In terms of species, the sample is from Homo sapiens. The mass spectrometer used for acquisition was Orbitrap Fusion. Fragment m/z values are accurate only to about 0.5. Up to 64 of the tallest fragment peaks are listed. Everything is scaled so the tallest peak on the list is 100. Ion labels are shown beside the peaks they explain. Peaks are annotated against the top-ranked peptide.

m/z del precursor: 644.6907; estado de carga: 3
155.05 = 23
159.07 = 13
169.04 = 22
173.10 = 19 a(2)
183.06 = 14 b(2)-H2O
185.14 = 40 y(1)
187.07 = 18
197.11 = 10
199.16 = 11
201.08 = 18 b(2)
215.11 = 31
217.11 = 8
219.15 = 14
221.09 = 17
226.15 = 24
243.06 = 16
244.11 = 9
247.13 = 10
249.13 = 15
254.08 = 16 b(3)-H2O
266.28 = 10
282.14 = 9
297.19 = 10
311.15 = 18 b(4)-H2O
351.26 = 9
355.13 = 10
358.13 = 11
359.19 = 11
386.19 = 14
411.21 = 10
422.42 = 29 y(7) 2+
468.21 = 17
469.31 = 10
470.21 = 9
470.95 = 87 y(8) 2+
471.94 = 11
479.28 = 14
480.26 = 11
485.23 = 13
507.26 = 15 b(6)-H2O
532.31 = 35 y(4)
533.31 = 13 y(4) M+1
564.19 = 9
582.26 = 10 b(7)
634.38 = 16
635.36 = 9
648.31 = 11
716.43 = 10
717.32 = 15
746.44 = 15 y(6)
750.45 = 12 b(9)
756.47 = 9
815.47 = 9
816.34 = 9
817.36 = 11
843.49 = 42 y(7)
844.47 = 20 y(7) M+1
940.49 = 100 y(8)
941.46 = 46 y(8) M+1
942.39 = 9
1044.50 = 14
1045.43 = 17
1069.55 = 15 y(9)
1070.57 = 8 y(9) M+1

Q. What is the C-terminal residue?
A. Residue: arginine (R).

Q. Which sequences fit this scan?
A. EAAGPVGPALEPPTLPLHR[Label:13C(6)15N(4)] - near certain, 99%